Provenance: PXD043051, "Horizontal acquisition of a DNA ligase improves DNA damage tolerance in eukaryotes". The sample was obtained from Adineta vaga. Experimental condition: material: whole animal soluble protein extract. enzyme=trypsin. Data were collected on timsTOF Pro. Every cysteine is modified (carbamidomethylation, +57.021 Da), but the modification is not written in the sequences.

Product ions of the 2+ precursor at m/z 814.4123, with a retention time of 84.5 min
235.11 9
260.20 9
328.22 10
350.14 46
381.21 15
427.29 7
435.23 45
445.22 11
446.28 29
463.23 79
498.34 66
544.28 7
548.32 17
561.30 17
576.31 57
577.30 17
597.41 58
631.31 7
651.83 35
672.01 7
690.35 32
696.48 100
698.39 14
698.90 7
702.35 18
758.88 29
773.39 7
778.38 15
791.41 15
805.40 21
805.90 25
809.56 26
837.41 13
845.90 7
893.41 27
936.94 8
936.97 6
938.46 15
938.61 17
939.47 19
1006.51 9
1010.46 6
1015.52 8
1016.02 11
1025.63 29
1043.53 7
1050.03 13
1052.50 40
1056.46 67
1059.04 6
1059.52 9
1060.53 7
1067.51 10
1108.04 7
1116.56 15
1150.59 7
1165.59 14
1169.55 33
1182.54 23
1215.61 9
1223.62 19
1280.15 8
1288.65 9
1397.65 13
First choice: [Gln->pyro-Glu]-QLTHLNTFEDWLK, probability 99%
Modified residues: cyclisation to pyroglutamate on the N-terminus; Formula: C76H110N18O22; Backbone bonds with an ion: 10 of 12; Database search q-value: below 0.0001; Precursor neutral mass: 1626.810 Da
Assignments:
* 260.20 = y2
* 445.22 = b4-H2O
* 446.28 = y3
* 463.23 = b4
* 544.28 = y4-NH3
* 548.32 = a5
* 561.30 = y4
* 576.31 = b5
* 651.83 = y10++
* 690.35 = b6
* 702.35 = y11++
* 773.39 = b7-H2O
* 791.41 = b7
* 805.40 = p-H2O++
* 805.90 = p-NH3++
* 837.41 = y6
* 938.46 = b8
* 1052.50 = y8
* 1067.51 = b9
* 1165.59 = y9
* 1182.54 = b10
Looks chimeric with: TILVPNVHQFPGHIACSSASLSEIVVPIIR/4 at m/z 814.45, with b3 328.22, b4 427.29, y4 498.34, y5 597.41, y6 696.48, y7 809.56, y8 938.61, y9 1025.63